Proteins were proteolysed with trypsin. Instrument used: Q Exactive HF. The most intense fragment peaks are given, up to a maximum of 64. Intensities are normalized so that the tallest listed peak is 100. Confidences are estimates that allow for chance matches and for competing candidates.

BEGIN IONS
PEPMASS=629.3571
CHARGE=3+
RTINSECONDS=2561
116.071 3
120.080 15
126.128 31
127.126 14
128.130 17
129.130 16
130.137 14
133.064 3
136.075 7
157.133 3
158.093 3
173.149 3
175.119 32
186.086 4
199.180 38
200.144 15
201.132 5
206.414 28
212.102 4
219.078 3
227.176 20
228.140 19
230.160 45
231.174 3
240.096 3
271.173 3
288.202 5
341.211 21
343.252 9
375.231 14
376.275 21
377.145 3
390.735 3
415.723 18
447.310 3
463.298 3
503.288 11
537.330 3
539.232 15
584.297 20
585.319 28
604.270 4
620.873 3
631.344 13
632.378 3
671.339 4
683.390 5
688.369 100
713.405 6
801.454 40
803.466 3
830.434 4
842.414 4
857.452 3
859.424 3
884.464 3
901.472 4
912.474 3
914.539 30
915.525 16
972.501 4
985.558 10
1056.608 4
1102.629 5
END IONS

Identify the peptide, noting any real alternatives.
ILNITQM[+15.9949]AALLGQQSIR
Conf.: 99%

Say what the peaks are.
- y1-NH3, 158.093
- y1, 175.119
- internal-GQ, 186.086
- a2, 199.180
- internal-M[+15.9949]A, 219.078
- b2, 227.176
- y2-NH3, 271.173
- y2, 288.202
- b3, 341.211
- y3, 375.231
- internal-TQM[+15.9949], 377.145
- y4, 503.288
- b5-H2O, 537.330
- y5, 631.344
- y6-NH3, 671.339
- b6, 683.390
- y6, 688.369
- y7, 801.454
- b7, 830.434
- b8-NH3, 884.464
- b8, 901.472
- y8, 914.539
- b9, 972.501
- y9, 985.558
- y10, 1056.608

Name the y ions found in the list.
y1, y2, y3, y4, y5, y6, y7, y8, y9 and y10.

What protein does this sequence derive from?
DNA-directed RNA polymerase subunit Rpo1N (rpoA1, A0A5C0XPL7), residues 760 to 776; number of other genes with the same peptide: 1.

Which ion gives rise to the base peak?
The peak at m/z 688.369 is assigned to y6, which represents the last 6 residues (GQQSIR), charge 1+.

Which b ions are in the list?
b2, b3, b6, b7, b8 and b9.